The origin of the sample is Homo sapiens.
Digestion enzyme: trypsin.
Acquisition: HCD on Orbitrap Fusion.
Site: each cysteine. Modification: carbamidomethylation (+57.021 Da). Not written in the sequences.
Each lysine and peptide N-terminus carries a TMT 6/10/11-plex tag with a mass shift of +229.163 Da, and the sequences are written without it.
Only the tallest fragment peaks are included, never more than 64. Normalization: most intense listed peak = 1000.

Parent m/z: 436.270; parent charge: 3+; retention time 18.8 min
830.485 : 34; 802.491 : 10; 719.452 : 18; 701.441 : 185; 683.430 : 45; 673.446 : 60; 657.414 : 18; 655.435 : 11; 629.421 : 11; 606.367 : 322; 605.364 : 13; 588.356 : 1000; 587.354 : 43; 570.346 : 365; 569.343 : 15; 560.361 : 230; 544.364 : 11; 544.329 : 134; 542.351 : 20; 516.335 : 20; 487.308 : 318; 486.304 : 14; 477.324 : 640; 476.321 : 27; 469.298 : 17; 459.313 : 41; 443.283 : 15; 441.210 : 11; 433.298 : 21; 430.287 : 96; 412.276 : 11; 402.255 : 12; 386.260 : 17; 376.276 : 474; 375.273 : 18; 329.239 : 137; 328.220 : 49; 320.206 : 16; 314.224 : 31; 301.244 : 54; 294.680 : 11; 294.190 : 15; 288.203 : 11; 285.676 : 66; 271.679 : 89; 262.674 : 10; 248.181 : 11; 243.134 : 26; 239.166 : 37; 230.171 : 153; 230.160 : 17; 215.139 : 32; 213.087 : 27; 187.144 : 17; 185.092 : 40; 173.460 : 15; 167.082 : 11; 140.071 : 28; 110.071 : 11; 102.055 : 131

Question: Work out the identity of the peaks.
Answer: imm(E) (102.06), int. TL-CO (187.14), int. TL (215.14), y2-H2O(2+) (230.16), whole tag (230.17), y2(2+) (239.17), int. LE (243.13), y3-H2O(2+) (294.68), a1 (301.24), b1 (329.24), y1 (376.28), b2-H2O (412.28), b2 (430.29), a3 (459.31), b3-H2O (469.30), y2 (477.32), b3 (487.31), a4 (560.36), b4-H2O (570.35), b4 (588.36), y3 (606.37), a5 (673.45), b5-H2O (683.43), b5 (701.44), y4 (719.45), y5-H2O (802.49), b6 (830.49)

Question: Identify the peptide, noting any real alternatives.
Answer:
1. VTGTLETK - 99%

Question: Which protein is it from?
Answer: Non-selective voltage-gated ion channel VDAC2 (VDAC2, P45880), residues 65 to 72.

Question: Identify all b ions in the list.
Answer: b1, b2, b3, b4, b5 and b6.

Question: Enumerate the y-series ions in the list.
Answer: y1, y2, y3 and y4.

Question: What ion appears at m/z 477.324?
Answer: The m/z 477.324 peak is y2, meaning the last 2 residues (TK), charge 1+.